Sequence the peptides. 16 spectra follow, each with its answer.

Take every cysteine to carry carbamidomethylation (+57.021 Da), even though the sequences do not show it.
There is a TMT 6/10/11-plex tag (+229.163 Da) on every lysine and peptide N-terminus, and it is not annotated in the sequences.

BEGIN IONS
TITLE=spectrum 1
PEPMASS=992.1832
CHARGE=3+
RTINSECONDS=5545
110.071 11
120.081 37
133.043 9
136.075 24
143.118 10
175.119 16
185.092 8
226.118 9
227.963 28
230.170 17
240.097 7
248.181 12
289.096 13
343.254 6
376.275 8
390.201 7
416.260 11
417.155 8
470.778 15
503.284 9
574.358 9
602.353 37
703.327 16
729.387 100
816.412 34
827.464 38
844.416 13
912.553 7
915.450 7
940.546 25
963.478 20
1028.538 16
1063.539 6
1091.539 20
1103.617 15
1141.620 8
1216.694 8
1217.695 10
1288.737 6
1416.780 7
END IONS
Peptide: LCVPQIYLAECQQLLADPSEAGIR at M+1
Reliability: 90%
Theoretical neutral mass: 2972.5303 Da
Matched intensity: 64%
Bond coverage: 15 of 23
Neutral mass: 2973.528 Da (M+1 peak)
Peak labels: 729.387 is y7+, 827.464 is b5+, 602.353 is b3+, 940.546 is b6+, 136.075 is immonium Y, 230.170 is cleaved tag, 1028.538 is y10+, 175.119 is y1+, 1103.617 is b7+, 289.096 is CQ internal, 844.416 is y8+, 416.260 is y4+, 1217.695 is b8+ isotope, 503.284 is b2+, 574.358 is a3+, 133.043 is immonium C(cam), 226.118 is PQ internal, 417.155 is CQQ internal, 1216.694 is b8+, 185.092 is PS internal, 1141.620 is y11+, 1416.780 is b10+, 912.553 is a6+, 915.450 is y9+, 343.254 is b1+

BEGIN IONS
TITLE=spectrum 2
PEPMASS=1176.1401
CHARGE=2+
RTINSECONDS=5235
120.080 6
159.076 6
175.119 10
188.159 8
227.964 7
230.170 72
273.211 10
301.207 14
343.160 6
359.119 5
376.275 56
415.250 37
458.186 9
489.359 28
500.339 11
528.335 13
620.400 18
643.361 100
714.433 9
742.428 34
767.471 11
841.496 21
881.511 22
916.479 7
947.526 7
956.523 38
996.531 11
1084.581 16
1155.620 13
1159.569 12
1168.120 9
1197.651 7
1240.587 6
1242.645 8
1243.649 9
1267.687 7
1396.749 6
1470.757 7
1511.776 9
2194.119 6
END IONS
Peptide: ANLDVVDQASIDNFMIK
Reliability: 99%
Theoretical neutral mass: 2350.2608 Da
Matched intensity: 84%
Bond coverage: 16 of 16
Protein's organism: Drosophila melanogaster
Neutral mass: 2350.266 Da
Peak labels: 643.361 is b4+, 230.170 is cleaved tag, 376.275 is y1+, 956.523 is b7+, 415.250 is b2+, 742.428 is b5+, 489.359 is y2+, 881.511 is y5+, 841.496 is b6+, 620.400 is y3+, 1084.581 is b8+, 301.207 is b1+, 1155.620 is b9+, 528.335 is b3+, 500.339 is a3+, 996.531 is y6+, 767.471 is y4+, 273.211 is a1+, 714.433 is a5+, 1243.649 is b10+ isotope, 1242.645 is b10+, 1470.757 is b12+, 1267.687 is y9+, 120.080 is immonium F, 343.160 is NLD internal, 159.076 is AS internal

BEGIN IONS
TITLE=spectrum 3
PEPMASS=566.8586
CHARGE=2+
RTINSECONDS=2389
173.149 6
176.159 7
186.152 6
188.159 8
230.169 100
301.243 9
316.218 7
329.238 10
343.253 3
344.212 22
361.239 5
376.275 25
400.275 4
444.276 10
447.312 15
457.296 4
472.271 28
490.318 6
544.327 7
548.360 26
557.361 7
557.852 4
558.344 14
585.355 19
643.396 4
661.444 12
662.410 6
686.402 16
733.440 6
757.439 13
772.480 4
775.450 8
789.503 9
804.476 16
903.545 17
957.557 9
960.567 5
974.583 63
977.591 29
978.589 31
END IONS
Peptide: VAGSVNK
Reliability: 99%
Theoretical neutral mass: 1131.7018 Da
Matched intensity: 37%
Bond coverage: 6 of 6
Neutral mass: 1131.703 Da
Peak labels: 230.169 is cleaved tag, 376.275 is y1+, 804.476 is y6+, 558.344 is parent-NH3++, 757.439 is b6+, 329.238 is b1+, 301.243 is a1+, 544.327 is b4+, 490.318 is y2+, 733.440 is y5+, 400.275 is b2+, 557.852 is parent-H2O++, 643.396 is b5+, 457.296 is b3+

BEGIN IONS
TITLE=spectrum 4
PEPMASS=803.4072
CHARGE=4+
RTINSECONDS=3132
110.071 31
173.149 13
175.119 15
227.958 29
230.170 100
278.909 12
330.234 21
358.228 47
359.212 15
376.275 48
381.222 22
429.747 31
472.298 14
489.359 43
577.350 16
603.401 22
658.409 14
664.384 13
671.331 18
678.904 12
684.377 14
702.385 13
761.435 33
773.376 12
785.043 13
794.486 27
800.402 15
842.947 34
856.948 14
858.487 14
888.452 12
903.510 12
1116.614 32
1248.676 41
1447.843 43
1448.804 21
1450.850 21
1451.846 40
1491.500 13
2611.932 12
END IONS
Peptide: DVVETDNIRPACLHTDATDPPSNSK
Reliability: 90%
Theoretical neutral mass: 3209.6029 Da
Matched intensity: 37%
Bond coverage: 8 of 24
Protein's organism: Drosophila melanogaster
Neutral mass: 3209.600 Da
Peak labels: 230.170 is cleaved tag, 376.275 is y1+, 761.435 is y5+, 110.071 is immonium H, 429.747 is y6++, 381.222 is y5++, 577.350 is y3+, 800.402 is b12++, 858.487 is y6+, 856.948 is b13++, 785.043 is b19+++, 664.384 is y4+, 888.452 is b6+

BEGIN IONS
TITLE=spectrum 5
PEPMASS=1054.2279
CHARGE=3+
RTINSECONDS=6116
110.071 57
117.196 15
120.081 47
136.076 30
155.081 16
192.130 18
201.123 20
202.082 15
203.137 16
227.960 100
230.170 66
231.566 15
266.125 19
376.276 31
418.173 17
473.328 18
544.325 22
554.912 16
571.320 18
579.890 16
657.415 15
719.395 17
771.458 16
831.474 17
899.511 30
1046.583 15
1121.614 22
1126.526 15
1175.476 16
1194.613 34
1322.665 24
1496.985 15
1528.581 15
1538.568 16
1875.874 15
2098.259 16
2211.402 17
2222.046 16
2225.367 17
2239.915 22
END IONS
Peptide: VTNLNQFVSNELLHQSFEIFGPIER
Reliability: 90%
Theoretical neutral mass: 3159.6556 Da
Matched intensity: 38%
Bond coverage: 9 of 24
Protein's organism: Drosophila melanogaster
Neutral mass: 3159.662 Da
Peak labels: 230.170 is cleaved tag, 110.071 is immonium H, 120.081 is immonium F, 1194.613 is y10+, 899.511 is b6+, 1322.665 is y11+, 544.325 is b3+, 571.320 is y5+, 831.474 is y7+, 771.458 is b5+, 657.415 is b4+, 1046.583 is b7+

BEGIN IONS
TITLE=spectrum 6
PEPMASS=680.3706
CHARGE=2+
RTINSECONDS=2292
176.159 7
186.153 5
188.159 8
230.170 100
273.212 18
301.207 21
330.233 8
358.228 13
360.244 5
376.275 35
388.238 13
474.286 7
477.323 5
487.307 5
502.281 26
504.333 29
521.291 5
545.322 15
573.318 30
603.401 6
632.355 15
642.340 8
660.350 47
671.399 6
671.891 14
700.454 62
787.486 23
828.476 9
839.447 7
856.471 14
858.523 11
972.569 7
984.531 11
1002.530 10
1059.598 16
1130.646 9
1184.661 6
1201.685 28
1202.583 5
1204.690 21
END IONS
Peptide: QYCTTTK
Reliability: 90%
Theoretical neutral mass: 1358.7270 Da
Matched intensity: 25%
Bond coverage: 4 of 6
Neutral mass: 1358.727 Da
Peak labels: 230.170 is cleaved tag, 376.275 is y1+, 358.228 is b1+, 330.233 is a1+, 839.447 is y5+, 521.291 is b2+, 477.323 is y2+

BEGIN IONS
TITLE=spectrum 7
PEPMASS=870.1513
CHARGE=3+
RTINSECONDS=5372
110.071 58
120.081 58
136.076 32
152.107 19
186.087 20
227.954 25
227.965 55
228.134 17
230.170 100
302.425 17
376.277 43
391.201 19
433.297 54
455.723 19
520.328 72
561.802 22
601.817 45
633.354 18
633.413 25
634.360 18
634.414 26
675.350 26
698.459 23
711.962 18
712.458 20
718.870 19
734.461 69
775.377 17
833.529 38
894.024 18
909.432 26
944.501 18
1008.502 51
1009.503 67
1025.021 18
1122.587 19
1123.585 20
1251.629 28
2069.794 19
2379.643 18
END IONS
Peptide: FQQM(ox)EVLEGQNILVTISGK
Reliability: 99%
Theoretical neutral mass: 2607.4348 Da
Matched intensity: 44%
Bond coverage: 9 of 18
Neutral mass: 2607.432 Da
Peak labels: 230.170 is cleaved tag, 520.328 is y3+, 734.461 is y5+, 120.081 is immonium F, 433.297 is y2+, 1008.502 is b6+, 376.277 is y1+, 833.529 is y6+, 909.432 is b5+, 633.413 is y4+, 944.501 is b6-CH4SO+, 633.354 is b3+

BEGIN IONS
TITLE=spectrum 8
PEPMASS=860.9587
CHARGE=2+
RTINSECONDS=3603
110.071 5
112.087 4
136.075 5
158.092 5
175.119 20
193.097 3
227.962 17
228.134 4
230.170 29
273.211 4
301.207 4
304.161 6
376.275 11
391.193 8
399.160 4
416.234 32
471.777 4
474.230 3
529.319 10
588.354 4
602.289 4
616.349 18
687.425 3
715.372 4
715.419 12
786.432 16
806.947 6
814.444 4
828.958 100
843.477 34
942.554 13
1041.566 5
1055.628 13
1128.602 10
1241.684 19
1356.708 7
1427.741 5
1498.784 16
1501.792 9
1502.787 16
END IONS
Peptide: ADLSVQVIQM(ox)SER
Reliability: 99%
Theoretical neutral mass: 1719.9028 Da
Matched intensity: 73%
Bond coverage: 10 of 12
Protein's organism: Drosophila melanogaster
Neutral mass: 1719.903 Da
Peak labels: 828.958 is parent-CH4SO++, 843.477 is b6+, 416.234 is b2+, 230.170 is cleaved tag, 175.119 is y1+, 1241.684 is y11-CH4SO+, 616.349 is b4+, 1055.628 is b8+, 715.419 is b5+, 1128.602 is y10-CH4SO+, 529.319 is b3+, 391.193 is y3+, 1356.708 is y12-CH4SO+, 304.161 is y2+, 1041.566 is y9-CH4SO+, 158.092 is y1-NH3+, 273.211 is a1+, 588.354 is a4+, 814.444 is y7-CH4SO+, 715.372 is y6-CH4SO+, 112.087 is immonium R-NH3, 301.207 is b1+, 602.289 is y5-CH4SO+, 474.230 is y4-CH4SO+, 687.425 is a5+

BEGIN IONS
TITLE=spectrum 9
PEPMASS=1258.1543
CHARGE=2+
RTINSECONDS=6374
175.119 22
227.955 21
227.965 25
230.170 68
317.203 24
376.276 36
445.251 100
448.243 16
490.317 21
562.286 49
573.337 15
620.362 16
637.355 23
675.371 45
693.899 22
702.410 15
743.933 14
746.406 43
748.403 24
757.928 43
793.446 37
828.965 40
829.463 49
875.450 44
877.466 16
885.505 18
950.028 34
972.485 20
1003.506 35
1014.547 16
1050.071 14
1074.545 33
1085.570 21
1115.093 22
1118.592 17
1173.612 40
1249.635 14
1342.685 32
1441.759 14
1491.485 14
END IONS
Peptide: SMNLAEQAVWALGNIAGDGAAAR
Reliability: 99%
Theoretical neutral mass: 2514.2852 Da
Matched intensity: 53%
Bond coverage: 13 of 22
Protein's organism: Drosophila melanogaster
Neutral mass: 2514.294 Da
Peak labels: 445.251 is y5+, 230.170 is cleaved tag, 562.286 is b3+, 675.371 is b4+, 875.450 is b6+, 746.406 is b5+, 1173.612 is b9+, 1003.506 is b7+, 1074.545 is b8+, 1342.685 is y14+, 317.203 is b1+, 175.119 is y1+, 1085.570 is y12+, 972.485 is y11+, 448.243 is b2+, 1441.759 is y15+, 1249.635 is parent-NH3++

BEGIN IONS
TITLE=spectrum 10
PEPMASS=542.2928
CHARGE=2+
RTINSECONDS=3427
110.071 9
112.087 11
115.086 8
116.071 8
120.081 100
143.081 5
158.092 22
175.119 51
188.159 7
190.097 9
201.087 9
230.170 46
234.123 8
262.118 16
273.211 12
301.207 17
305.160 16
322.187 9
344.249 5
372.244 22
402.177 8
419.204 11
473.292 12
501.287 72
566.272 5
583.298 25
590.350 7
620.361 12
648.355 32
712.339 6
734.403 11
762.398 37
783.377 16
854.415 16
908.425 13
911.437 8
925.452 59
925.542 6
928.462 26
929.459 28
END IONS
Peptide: AAEFNFR
Reliability: 99%
Theoretical neutral mass: 1082.5712 Da
Matched intensity: 73%
Bond coverage: 6 of 6
Neutral mass: 1082.571 Da
Peak labels: 120.081 is immonium F, 501.287 is b3+, 175.119 is y1+, 230.170 is cleaved tag, 762.398 is b5+, 648.355 is b4+, 583.298 is y4+, 372.244 is b2+, 158.092 is y1-NH3+, 301.207 is b1+, 305.160 is y2-NH3+, 783.377 is y6+, 262.118 is FN internal, 473.292 is a3+, 273.211 is a1+, 620.361 is a4+, 734.403 is a5+, 419.204 is y3-NH3+, 112.087 is immonium R-NH3, 201.087 is AE internal, 322.187 is y2+, 234.123 is FN-CO internal, 712.339 is y5+, 344.249 is a2+, 566.272 is y4-NH3+

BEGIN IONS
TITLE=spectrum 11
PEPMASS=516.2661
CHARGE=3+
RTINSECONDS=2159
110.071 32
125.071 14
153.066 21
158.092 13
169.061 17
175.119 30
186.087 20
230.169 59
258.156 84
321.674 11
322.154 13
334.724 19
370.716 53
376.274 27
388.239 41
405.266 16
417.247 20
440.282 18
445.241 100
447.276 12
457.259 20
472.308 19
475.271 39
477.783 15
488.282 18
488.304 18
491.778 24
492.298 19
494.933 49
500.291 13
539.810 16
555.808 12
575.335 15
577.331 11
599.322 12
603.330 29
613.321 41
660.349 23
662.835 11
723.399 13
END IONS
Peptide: ARPADIEQDM(ox)R
Reliability: 99%
Theoretical neutral mass: 1545.7772 Da
Matched intensity: 41%
Bond coverage: 5 of 10
Protein's organism: Drosophila melanogaster
Neutral mass: 1545.776 Da
Peak labels: 258.156 is y2-CH4SO+, 230.169 is cleaved tag, 370.716 is b5++, 494.933 is parent-CH4SO+++, 613.321 is b9++, 175.119 is y1+, 491.778 is b7++, 153.066 is y2-NH3++, 440.282 is b2-NH3+, 322.154 is y2+, 158.092 is y1-NH3+, 723.399 is b5-NH3+, 555.808 is b8++

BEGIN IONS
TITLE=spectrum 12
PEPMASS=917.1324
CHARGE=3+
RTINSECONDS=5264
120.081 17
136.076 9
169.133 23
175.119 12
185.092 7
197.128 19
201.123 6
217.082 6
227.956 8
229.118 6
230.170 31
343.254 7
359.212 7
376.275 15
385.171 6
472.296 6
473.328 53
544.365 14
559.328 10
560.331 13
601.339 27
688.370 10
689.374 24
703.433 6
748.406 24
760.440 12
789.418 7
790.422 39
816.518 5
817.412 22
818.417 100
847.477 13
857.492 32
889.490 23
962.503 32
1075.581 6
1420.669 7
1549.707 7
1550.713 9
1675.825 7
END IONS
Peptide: ELEFVDLDDDEPVFPSEAPK
Reliability: 99%
Theoretical neutral mass: 2748.3788 Da
Matched intensity: 47%
Bond coverage: 14 of 19
Protein's organism: Drosophila melanogaster
Neutral mass: 2748.375 Da
Peak labels: 473.328 is y2+, 857.492 is y6+, 962.503 is b6+, 230.170 is cleaved tag, 601.339 is b3+, 748.406 is b4+, 120.081 is immonium F, 376.275 is y1+, 544.365 is y3+, 847.477 is b5+, 760.440 is y5+, 1550.713 is b11+ isotope, 359.212 is b1+, 1420.669 is b10+, 1549.707 is b11+, 1075.581 is b7+, 472.296 is b2+, 385.171 is PSEA internal

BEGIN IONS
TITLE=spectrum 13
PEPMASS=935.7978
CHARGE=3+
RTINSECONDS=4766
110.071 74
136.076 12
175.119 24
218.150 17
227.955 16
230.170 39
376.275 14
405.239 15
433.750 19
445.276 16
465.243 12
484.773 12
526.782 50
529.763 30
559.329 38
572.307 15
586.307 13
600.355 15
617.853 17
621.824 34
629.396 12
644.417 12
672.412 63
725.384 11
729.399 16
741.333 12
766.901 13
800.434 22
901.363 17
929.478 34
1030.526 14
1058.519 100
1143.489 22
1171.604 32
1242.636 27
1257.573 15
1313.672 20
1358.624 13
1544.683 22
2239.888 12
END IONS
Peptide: EVTLHGEGPLGETILECYSCGVR
Reliability: 90%
Theoretical neutral mass: 2804.3676 Da
Matched intensity: 41%
Bond coverage: 9 of 22
Protein's organism: Drosophila melanogaster
Neutral mass: 2804.372 Da
Peak labels: 110.071 is immonium H, 672.412 is b4+, 526.782 is b8++, 230.170 is cleaved tag, 559.329 is b3+, 175.119 is y1+, 1143.489 is y9+, 433.750 is b6++, 901.363 is y7+, 405.239 is b5++, 136.076 is immonium Y, 644.417 is a4+, 741.333 is y6+

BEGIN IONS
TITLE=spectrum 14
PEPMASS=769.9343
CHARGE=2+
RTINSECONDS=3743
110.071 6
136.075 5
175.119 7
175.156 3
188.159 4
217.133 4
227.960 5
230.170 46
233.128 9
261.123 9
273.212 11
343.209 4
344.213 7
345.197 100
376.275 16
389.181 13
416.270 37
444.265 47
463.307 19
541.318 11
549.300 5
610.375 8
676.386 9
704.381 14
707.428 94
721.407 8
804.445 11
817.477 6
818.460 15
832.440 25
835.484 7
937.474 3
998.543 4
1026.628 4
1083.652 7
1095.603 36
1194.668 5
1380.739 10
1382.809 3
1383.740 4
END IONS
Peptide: DVPYQPFSK
Reliability: 99%
Theoretical neutral mass: 1537.8546 Da
Matched intensity: 85%
Bond coverage: 8 of 8
Protein's organism: Drosophila melanogaster
Neutral mass: 1537.854 Da
Peak labels: 345.197 is b1+, 707.428 is y4+, 444.265 is b2+, 230.170 is cleaved tag, 416.270 is a2+, 1095.603 is y7+, 832.440 is b5+, 463.307 is y2+, 376.275 is y1+, 818.460 is y5-NH3+, 704.381 is b4+, 389.181 is PYQ internal, 804.445 is a5+, 541.318 is b3+, 676.386 is a4+, 261.123 is PY internal, 233.128 is PY-CO internal, 610.375 is y3+, 835.484 is y5+, 817.477 is y5-H2O+, 1194.668 is y8+, 136.075 is immonium Y, 998.543 is y6+

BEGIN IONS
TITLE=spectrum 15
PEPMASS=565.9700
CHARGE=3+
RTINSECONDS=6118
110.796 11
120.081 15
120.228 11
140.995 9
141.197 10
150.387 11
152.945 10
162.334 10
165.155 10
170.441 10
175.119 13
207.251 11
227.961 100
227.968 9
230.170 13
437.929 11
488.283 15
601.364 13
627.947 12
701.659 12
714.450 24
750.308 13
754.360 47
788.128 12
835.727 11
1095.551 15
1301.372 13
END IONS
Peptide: FFDDPMLLELAR
Reliability: 90%
Theoretical neutral mass: 1694.8905 Da
Matched intensity: 31%
Bond coverage: 5 of 11
Protein's organism: Drosophila melanogaster
Neutral mass: 1694.888 Da
Peak labels: 754.360 is b4+, 714.450 is y6+, 120.081 is immonium F, 488.283 is y4+, 601.364 is y5+, 175.119 is y1+, 230.170 is cleaved tag

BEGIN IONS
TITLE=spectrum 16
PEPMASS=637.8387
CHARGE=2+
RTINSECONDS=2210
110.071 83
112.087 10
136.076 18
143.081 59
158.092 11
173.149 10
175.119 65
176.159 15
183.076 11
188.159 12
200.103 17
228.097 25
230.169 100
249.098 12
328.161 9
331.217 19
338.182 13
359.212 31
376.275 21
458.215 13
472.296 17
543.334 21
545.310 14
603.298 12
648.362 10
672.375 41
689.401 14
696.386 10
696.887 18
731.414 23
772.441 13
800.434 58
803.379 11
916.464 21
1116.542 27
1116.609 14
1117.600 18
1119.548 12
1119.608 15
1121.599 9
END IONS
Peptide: EIAEQHYR
Reliability: 99%
Theoretical neutral mass: 1273.6618 Da
Matched intensity: 60%
Bond coverage: 7 of 7
Protein's organism: Drosophila melanogaster
Neutral mass: 1273.663 Da
Peak labels: 230.169 is cleaved tag, 110.071 is immonium H, 175.119 is y1+, 800.434 is b5+, 672.375 is b4+, 359.212 is b1+, 543.334 is b3+, 916.464 is y7+, 331.217 is a1+, 136.076 is immonium Y, 472.296 is b2+, 338.182 is y2+, 458.215 is y3-NH3+, 772.441 is a5+, 603.298 is y4+, 158.092 is y1-NH3+, 803.379 is y6+, 112.087 is immonium R-NH3

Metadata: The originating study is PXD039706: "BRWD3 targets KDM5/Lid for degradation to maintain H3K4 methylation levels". Sample species: Drosophila melanogaster. Recorded for this sample: material: embryos; time: 18-24 h after egg laying; extract: anti-HA immunoprecipitation; mixed conditions: BRWD3-HA IP and Oregon-R control IP, 3 replicates each. Peptides were generated by digestion with trypsin. Peptides were fragmented with HCD and the spectra were recorded on Orbitrap Fusion.